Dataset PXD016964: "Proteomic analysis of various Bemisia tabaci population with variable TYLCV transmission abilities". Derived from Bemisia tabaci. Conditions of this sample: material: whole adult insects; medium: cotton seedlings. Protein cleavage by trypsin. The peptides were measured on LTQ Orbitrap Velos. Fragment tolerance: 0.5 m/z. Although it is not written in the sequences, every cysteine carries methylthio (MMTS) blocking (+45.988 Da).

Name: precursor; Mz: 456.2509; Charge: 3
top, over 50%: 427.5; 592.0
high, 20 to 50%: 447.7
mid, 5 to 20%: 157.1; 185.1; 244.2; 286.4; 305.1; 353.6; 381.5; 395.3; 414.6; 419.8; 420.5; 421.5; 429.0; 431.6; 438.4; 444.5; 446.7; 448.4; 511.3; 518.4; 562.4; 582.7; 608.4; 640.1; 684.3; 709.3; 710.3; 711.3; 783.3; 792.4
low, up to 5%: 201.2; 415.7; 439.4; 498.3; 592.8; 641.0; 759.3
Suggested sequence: SPFDKPSPPGIPK
Assignment confidence: 0.99
PTMs: none
Formula: C64H99N15O18
Calculated mass: 1365.7293 Da
Backbone bonds with an ion: 7 of 12
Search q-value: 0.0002
Source protein: non-specific serine/threonine protein kinase (BEMITA_LOCUS13833, A0A9P0AP93)
Order not shown by the fragments: D4-K5, P6-S7, P9-I11, P12-K13
Peak annotations: 157.1 (a2); 185.1 (b2); 244.2 (y2); 305.1 (y6^2+); 427.5 (y12^3+); 511.3 (y5); 518.4 (y10^2+); 562.4 (b11^2+); 592.0 (y11^2+); 608.4 (y6); 759.3 (b7); 792.4 (y8)